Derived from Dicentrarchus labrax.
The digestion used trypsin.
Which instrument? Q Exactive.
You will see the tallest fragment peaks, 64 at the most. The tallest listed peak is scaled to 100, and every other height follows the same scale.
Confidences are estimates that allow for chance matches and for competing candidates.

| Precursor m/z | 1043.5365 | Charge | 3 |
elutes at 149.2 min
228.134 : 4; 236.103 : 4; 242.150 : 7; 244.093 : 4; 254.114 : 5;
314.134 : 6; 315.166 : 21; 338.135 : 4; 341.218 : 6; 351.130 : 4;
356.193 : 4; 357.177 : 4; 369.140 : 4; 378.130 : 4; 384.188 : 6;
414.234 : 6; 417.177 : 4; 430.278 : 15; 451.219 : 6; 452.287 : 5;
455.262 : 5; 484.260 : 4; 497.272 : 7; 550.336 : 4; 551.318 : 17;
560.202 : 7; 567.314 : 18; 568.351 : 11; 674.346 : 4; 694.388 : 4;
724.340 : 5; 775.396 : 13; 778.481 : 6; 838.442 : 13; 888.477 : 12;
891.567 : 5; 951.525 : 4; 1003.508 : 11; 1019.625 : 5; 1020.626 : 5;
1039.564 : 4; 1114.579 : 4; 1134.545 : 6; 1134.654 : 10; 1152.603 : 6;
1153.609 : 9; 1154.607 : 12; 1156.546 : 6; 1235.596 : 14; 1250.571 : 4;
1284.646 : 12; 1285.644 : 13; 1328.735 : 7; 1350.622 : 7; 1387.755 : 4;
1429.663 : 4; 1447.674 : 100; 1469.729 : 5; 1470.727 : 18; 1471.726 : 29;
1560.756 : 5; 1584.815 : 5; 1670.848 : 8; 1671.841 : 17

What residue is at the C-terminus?
Arginine (R)

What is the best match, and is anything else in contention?
* QLVNLPLLQDPSSYIPDTMDLTEDALAR [probable]

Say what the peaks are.
228.134 int. NL | 242.150 b2 | 244.093 int. QD | 314.134 int. PDT | 338.135 int. SSY | 341.218 b3 | 357.177 int. LQD | 430.278 y4 | 451.219 int. SSYI | 452.287 int. PLLQ | 455.262 b4 | 550.336 b5-H2O | 551.318 b5-NH3 | 560.202 int. PDTMD | 567.314 int. PLLQD | 568.351 b5 | 674.346 y6 | 724.340 y13++ | 775.396 y7 | 778.481 b7 | 888.477 y8 | 891.567 b8 | 1003.508 y9 | 1019.625 b9 | 1020.626 b9 iso1 | 1134.545 y10 | 1134.654 b10 | 1235.596 y11 | 1350.622 y12 | 1387.755 b13-H2O | 1429.663 y13-H2O | 1447.674 y13 | 1560.756 y14

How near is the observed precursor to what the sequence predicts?
A theoretical m/z of 1043.5322 puts the error at +4.1 ppm.

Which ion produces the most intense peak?
m/z: 1447.674 | Ion: y13 | Description: the last 13 residues (PDTMDLTEDALAR), charge 1+

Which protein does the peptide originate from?
4'-phosphopantetheine phosphatase (pank4, A0A8C4IEZ1), residues 416 to 443.

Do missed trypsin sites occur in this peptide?
Missed sites: 0.